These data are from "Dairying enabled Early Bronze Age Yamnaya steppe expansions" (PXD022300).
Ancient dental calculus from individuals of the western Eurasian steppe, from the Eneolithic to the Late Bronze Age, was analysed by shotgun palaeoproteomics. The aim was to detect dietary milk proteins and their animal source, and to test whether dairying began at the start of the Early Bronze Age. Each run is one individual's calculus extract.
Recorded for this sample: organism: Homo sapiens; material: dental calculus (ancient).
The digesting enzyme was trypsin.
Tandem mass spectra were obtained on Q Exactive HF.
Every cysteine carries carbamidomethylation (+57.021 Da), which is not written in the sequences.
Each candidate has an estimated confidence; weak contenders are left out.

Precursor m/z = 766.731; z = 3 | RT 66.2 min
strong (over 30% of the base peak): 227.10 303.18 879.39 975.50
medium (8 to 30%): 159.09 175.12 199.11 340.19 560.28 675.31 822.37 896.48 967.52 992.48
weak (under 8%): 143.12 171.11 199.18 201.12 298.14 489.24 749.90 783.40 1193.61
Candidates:
#1 AVANVNDIIAPEVIGFDAADQR (0.90)
Molecular formula: C100H160N28O34; Explained intensity: 75%; Cleavages seen: 9 of 21; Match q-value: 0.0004; Measured neutral mass: 2297.171 Da; Stretches of unproven order: A1-V2, A3-V13, A19-D20
Ion assignments:
ion	m/z
a2	143.12
b2	171.11
y1	175.12
int PE-CO	199.11
int PE	227.10
int APE	298.14
y2	303.18
y4	489.24
y5	560.28
y6	675.31
y7	822.37
y8	879.39
y9	992.48